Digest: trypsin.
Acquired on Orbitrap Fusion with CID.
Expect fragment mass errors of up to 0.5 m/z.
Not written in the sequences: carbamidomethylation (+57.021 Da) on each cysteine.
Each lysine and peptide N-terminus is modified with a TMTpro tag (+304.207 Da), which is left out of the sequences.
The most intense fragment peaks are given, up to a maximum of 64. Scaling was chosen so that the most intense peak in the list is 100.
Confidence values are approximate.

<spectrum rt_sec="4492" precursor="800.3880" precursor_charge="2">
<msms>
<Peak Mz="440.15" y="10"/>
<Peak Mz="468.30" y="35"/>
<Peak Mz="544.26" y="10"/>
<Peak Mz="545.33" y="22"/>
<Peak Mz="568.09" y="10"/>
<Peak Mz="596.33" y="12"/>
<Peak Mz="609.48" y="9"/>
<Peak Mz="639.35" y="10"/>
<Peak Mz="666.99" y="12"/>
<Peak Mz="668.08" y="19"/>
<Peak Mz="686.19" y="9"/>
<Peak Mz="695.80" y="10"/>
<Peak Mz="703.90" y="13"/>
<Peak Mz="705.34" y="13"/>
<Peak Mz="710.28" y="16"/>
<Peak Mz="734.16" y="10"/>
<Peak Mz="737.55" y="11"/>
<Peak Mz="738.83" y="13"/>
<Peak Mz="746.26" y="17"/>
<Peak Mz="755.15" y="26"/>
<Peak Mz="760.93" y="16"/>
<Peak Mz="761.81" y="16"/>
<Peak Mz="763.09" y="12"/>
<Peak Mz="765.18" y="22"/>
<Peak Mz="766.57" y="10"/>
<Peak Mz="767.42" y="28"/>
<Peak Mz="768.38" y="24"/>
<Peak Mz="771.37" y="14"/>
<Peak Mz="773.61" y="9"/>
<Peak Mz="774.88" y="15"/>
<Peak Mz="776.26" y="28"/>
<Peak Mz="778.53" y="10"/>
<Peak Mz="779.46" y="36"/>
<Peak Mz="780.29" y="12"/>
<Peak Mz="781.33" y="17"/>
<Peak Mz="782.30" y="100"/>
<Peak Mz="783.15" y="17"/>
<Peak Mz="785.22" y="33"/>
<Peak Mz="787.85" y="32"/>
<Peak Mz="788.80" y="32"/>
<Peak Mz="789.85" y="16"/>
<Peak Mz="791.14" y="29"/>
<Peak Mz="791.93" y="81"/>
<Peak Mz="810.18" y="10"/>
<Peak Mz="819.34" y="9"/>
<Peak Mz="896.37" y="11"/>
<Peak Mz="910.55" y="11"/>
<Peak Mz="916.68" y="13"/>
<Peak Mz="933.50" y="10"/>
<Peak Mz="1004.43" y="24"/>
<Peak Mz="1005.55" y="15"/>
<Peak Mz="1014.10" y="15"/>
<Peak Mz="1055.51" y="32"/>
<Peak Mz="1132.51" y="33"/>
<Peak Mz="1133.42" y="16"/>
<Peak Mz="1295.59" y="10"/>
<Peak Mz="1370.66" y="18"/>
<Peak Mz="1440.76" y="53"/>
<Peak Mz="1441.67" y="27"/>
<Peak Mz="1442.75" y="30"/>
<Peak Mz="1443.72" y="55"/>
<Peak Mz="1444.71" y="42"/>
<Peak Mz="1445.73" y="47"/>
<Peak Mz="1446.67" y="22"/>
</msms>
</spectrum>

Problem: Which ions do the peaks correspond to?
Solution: y4 545.33, y5 +C 705.34, y6 +N 819.34, y7 +N 933.50, y8 +A 1004.43, y9 +Q 1132.51, b1 +Y 468.30, b2 +Q 596.33, b4 +AN 781.33, b6 +NC 1055.51, a3 639.35, y8 iso1 1005.55, y9 iso1 1133.42

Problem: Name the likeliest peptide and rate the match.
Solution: YQANNCPICR (very strong)

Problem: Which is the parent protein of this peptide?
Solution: E3 ubiquitin-protein ligase MGRN1 (MGRN1, O60291), residues 308 to 317; the same sequence is also encoded elsewhere (other genes: 1).

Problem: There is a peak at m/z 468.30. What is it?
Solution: Ion: b1. m/z: 468.30. Corresponds to the first residue (Y), charge 1+.

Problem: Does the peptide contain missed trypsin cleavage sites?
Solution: None present.

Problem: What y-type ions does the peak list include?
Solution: y4, y5, y6, y7, y8 and y9.